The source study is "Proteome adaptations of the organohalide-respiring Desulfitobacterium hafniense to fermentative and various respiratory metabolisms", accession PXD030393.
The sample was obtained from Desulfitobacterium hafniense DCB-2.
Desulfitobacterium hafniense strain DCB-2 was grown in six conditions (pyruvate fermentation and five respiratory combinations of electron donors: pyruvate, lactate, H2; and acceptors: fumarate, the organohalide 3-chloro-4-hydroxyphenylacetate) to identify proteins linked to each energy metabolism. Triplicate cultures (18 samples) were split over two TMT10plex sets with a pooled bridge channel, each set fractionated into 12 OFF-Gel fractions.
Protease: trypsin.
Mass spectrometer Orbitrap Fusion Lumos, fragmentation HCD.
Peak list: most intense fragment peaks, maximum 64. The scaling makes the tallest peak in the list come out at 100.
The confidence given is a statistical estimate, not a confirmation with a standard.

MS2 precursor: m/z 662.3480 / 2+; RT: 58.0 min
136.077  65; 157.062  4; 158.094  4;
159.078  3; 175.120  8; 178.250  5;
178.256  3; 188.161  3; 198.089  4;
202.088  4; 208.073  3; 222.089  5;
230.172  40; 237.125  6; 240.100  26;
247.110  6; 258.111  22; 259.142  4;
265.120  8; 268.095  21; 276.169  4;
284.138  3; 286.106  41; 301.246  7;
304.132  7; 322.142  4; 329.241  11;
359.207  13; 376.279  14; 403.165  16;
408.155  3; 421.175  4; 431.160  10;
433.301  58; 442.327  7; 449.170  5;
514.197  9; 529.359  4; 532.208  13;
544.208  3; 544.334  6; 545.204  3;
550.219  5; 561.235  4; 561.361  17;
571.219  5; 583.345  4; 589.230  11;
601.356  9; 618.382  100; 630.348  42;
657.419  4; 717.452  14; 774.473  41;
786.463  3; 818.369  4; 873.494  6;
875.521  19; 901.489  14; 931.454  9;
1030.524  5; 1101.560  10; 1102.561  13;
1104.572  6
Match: [TMT6plex]-VLSQEDM[Oxidation]TR
Estimated probability: 90%
Other possibilities: -
Modified residues: a TMT 6/10/11-plex tag on the N-terminus and oxidation on M7 | Error: +8.4 ppm | Bond coverage: 8 of 8 | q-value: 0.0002 | Protein match: histidine kinase (Dhaf_4780, B8FZ23) | Location: 223-231 | Taxon: Desulfitobacterium hafniense | Neutral mass: 1322.681 Da
Identified fragments: 175.12 y1, 276.17 y2, 329.24 b1, 442.33 b2, 529.36 b3, 657.42 b4, 786.46 b5, 901.49 b6, 158.09 y1-NH3, 259.14 y2-NH3, 359.21 y3-CH4SO, 818.37 y7-CH4SO, 931.45 y8-CH4SO, 1030.52 b7-H2O, 301.25 a1, 873.49 a6, 630.35 p-CH4SO²⁺, 230.17 cleaved tag